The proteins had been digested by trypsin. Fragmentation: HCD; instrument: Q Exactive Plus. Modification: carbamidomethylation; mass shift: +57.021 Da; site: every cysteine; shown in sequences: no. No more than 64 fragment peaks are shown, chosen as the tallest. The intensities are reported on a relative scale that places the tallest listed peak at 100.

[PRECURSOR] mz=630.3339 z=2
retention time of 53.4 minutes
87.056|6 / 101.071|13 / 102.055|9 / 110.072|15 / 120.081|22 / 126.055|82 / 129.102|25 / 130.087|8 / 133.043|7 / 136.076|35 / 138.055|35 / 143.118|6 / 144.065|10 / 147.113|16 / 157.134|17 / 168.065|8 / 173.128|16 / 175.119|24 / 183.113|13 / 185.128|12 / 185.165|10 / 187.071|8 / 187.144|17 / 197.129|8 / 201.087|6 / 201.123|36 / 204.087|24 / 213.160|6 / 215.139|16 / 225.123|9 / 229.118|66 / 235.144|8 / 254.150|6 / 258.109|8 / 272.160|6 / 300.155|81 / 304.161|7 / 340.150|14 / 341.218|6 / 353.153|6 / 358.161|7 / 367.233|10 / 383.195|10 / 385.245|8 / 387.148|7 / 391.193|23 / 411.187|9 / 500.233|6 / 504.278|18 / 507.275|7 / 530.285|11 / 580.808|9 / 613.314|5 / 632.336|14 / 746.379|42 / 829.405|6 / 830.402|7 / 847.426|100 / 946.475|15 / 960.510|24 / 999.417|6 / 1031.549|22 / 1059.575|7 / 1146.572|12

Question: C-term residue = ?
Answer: The residue is arginine (R).

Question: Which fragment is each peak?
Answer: y1+ +R 175.12, y2+ +E 304.16, y3+ +S 391.19, y4+ +L 504.28, y5+ +Q 632.34, y6+ +N 746.38, y7+ +T 847.43, y8+ +L 960.51, y9+ +A 1031.55, y10+ +D 1146.57, b2+ +LD 229.12, b3+ +A 300.16, y7-NH3+ 830.40, y9-H2O++ 507.28, a2+ 201.12, a3+ 272.16, internal-AL-CO 157.13, internal-AL 185.13, internal-DA 187.07, internal-LT-CO 187.14, internal-LT-H2O 197.13, internal-LT 215.14, N immonium 87.06, Q immonium 101.07, E immonium 102.06

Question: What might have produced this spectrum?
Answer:
#1 LDALTNQLSER	99%

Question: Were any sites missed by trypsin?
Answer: The peptide contains none.